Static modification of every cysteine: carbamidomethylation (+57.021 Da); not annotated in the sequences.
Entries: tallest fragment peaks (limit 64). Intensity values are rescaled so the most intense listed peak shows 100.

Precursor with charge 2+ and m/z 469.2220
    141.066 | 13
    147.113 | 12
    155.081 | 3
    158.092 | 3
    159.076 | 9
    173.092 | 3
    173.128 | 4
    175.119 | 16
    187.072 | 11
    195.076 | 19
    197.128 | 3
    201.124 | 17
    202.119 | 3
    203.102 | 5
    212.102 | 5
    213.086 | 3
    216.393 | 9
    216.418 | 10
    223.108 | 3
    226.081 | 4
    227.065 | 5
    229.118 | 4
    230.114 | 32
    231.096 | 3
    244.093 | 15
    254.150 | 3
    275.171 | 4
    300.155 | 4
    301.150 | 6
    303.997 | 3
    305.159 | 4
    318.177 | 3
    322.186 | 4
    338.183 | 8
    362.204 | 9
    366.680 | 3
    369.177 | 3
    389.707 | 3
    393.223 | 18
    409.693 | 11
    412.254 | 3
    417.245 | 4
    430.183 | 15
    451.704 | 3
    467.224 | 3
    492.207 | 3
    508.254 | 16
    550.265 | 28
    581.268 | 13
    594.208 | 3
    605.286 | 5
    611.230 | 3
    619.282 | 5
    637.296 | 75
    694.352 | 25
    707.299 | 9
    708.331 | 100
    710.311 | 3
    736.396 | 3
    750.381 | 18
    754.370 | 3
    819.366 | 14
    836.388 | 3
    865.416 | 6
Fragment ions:
y1 +R: 175.119
y2 +F: 322.186
y3 +A: 393.223
y4 +D: 508.254
y5 +E: 637.296
y6 +A: 708.331
y7 +Q: 836.388
b2 +TQ: 230.114
b3 +A: 301.150
y1-NH3: 158.092
y2-NH3: 305.159
y5-H2O: 619.282
y7-NH3: 819.366
y7-H2O++: 409.693
b2-H2O: 212.102
b2-NH3: 213.086
a2: 202.119
internal-DA-CO: 159.076
internal-DA: 187.072
Suggested sequence: TQAEDAFR - 99%
Modifications: none; Elemental formula: C39H60N12O15; Monoisotopic mass: 936.4301 Da; Explained intensity: 51%; Cleavages seen: 7 of 7; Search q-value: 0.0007; Taxon: Bos taurus

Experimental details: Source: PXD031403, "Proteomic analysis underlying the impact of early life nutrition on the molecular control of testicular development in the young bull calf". The sample is from Bos taurus. Recorded for this sample: material: testes parenchyma. The proteins had been digested by trypsin. Tandem mass spectra were obtained on Q Exactive by means of HCD fragmentation.